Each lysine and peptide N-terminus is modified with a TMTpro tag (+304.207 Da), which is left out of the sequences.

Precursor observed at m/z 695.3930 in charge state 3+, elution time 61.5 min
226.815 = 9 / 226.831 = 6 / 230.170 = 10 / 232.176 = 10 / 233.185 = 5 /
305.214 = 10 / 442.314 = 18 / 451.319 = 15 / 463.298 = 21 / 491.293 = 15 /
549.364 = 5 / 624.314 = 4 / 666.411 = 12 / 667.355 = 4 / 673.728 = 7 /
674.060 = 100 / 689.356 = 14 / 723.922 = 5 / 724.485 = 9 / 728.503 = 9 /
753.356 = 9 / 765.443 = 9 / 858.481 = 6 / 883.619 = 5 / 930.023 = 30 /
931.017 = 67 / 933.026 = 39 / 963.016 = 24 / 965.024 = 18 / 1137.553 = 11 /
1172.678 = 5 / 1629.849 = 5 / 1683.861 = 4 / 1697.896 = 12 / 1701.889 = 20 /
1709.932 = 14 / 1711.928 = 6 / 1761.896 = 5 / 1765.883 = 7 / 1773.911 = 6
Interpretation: WM[+15.9949]DYAVDKK (prob. 99%)
Monoisotopic mass: 2083.1594 Da | Error: -1.1 ppm | Intensity explained: 41% | Bond coverage: 6 of 8 | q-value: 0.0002 | Observed mass: 2083.157 Da
Identified fragments: 305.214 tag ion; 442.314 y2^2; 451.319 y1; 463.298 a1; 491.293 b1; 549.364 y4^2; 666.411 y6^2; 674.060 precursor-CH4SO^3; 689.356 b3-CH4SO; 723.922 y7^2; 753.356 b3; 883.619 y2; 1137.553 b7-CH4SO

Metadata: Peptides were produced with trypsin as the protease. Instrument used: Orbitrap Fusion Lumos.